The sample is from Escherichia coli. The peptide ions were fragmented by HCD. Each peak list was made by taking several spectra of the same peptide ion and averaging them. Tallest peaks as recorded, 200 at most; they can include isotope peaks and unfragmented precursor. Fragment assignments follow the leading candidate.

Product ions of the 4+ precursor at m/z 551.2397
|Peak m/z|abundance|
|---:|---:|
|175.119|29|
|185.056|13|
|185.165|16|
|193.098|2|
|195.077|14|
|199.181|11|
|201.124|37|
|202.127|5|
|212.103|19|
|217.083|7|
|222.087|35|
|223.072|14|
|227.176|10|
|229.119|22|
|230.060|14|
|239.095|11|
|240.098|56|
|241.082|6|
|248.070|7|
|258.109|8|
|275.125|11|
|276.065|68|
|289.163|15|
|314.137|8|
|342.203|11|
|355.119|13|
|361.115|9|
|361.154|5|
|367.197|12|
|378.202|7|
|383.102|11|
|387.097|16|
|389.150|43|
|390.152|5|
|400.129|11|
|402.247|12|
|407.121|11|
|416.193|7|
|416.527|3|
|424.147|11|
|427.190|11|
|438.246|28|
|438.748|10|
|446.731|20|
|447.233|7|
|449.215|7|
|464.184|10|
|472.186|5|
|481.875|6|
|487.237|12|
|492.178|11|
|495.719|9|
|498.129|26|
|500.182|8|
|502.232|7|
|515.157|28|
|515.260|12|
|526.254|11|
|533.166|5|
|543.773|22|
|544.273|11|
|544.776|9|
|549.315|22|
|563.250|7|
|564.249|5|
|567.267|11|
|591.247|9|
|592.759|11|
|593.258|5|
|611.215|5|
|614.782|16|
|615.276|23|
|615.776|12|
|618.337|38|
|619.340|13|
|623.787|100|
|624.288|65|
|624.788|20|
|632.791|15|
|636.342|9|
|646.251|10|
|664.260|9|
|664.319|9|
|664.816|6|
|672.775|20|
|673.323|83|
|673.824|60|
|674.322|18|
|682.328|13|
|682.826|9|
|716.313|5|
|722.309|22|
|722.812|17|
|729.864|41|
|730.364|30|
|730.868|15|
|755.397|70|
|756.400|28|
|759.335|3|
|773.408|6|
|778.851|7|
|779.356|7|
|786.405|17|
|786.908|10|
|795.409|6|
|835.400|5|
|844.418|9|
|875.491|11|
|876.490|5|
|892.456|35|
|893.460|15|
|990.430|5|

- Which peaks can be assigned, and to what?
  [(175.12, "y1 +R"), (289.16, "y2 +N"), (402.25, "y3 +I"), (549.32, "y4 +F"), (636.34, "y5 +S"), (773.41, "y6 +H"), (990.43, "y7 +H[Phospho]"), (495.72, "y7(2+)"), (592.76, "y9(2+) +GH"), (672.78, "y10(2+) +C[Carbamidomethyl]"), (722.31, "y11(2+) +V"), (481.88, "y11(3+)"), (778.85, "y12(2+) +L"), (835.40, "y13(2+) +L"), (258.11, "b2 +EQ"), (533.17, "b4 +C[Carbamidomethyl]D"), (646.25, "b5 +L"), (759.34, "b6 +L"), (618.34, "y5-H2O"), (755.40, "y6-H2O"), (378.20, "y6-H2O(2+)"), (664.26, "y10-NH3(2+)"), (240.10, "b2-H2O"), (241.08, "b2-NH3"), (400.13, "b3-H2O"), (515.16, "b4-H2O"), (342.20, "internal DLL"), (355.12, "internal C[Carbamidomethyl]GH"), (389.15, "internal C[Carbamidomethyl]DL"), (502.23, "internal C[Carbamidomethyl]DLL"), (390.15, "internal C[Carbamidomethyl]DL+i"), (593.26, "y9(2+)+i"), (619.34, "y5-H2O+i"), (722.81, "y11(2+)+i"), (756.40, "y6-H2O+i"), (779.36, "y12(2+)+i")]

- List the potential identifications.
  EQC[Carbamidomethyl]DLLVC[Carbamidomethyl]GHH[Phospho]HSFINR
Est. probability: 99%

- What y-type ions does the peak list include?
  y1, y2, y3, y4, y5, y6, y7, y9, y10, y11, y12 and y13.

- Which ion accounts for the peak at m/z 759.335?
  mz=759.335; ion=b6; description=the first 6 residues (EQCDLL), charge 1+